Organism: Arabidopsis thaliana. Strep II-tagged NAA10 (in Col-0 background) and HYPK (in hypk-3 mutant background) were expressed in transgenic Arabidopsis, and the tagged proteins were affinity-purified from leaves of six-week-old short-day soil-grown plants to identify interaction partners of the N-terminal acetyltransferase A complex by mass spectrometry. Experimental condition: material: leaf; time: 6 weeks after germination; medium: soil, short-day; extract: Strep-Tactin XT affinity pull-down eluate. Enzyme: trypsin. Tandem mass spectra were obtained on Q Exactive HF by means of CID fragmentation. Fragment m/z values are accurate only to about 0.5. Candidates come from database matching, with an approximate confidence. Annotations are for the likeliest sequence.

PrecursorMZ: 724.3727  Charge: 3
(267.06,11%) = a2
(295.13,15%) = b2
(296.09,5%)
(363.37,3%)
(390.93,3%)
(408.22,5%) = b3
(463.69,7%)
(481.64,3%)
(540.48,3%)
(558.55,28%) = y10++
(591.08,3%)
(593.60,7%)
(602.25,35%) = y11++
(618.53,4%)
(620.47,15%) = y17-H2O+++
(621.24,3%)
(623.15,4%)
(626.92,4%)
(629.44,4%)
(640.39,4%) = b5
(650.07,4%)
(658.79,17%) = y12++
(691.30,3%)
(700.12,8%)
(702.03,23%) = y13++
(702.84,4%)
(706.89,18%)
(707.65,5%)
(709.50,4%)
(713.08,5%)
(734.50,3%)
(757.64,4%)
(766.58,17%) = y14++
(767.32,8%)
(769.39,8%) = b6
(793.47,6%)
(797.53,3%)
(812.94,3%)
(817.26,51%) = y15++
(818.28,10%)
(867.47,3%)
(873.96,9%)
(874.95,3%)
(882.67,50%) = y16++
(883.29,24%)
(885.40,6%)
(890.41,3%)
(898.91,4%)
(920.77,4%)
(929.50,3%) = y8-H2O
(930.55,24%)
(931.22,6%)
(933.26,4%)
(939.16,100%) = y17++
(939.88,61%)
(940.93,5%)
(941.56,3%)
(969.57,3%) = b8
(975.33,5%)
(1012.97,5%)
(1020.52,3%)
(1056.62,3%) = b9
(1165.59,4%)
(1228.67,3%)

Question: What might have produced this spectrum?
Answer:
* FFLMTESISAPTTEAEKLR (very strong, 99%)

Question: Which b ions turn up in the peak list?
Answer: b2, b3, b5, b6, b8 and b9.

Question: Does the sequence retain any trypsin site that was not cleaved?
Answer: Missed cleavages: 1; C-terminal to K17.

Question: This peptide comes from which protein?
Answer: N-terminal acetyltransferase A complex auxiliary subunit NAA15 (NAA15, Q8VZM1), residues 711 to 729 (other genes whose proteins hold it: 2).